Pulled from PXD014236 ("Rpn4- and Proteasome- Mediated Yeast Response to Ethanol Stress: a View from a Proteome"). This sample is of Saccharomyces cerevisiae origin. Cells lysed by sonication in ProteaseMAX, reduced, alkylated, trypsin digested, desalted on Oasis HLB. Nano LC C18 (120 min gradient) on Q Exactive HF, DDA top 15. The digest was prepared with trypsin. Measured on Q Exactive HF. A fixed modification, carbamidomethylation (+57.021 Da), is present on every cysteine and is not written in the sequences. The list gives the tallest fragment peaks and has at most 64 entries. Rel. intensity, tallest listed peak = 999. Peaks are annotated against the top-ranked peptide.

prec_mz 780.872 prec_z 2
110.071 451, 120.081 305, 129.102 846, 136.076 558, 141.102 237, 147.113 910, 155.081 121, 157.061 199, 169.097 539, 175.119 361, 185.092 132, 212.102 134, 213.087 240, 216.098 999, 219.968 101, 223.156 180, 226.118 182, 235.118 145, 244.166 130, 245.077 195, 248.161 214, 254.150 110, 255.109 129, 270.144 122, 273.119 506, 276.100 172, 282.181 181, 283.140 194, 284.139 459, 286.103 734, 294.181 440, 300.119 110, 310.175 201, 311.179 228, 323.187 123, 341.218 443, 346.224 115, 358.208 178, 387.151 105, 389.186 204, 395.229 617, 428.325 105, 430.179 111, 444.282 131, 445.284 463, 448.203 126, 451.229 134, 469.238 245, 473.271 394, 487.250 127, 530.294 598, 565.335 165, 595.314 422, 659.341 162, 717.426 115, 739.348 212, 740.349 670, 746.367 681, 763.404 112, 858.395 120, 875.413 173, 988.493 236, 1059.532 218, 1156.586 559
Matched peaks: 147.113 [y1], 248.161 [y2], 473.271 [y4], 530.294 [y5], 659.341 [y6], 746.367 [y7], 875.413 [y8], 988.493 [y9], 1059.532 [y10], 1156.586 [y11], 129.102 [y1-H2O], 358.208 [y3-H2O], 157.061 [b2-H2O], 286.103 [b3-H2O], 387.151 [b4-H2O], 270.144 [int(TPA)], 282.181 [int(PAL)], 283.140 [int(GPQ)]
Leading candidate: SSETPALESEGPQTK (prob. 99%)
Mods: none; Formula: C64H105N17O28; Monoisotopic mass: 1559.7315 Da; Share of listed intensity explained: 36%; Backbone bonds with an ion: 10 of 14; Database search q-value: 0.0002; Measured neutral mass: 1559.729 Da; Cleavage: one end was not made by the enzyme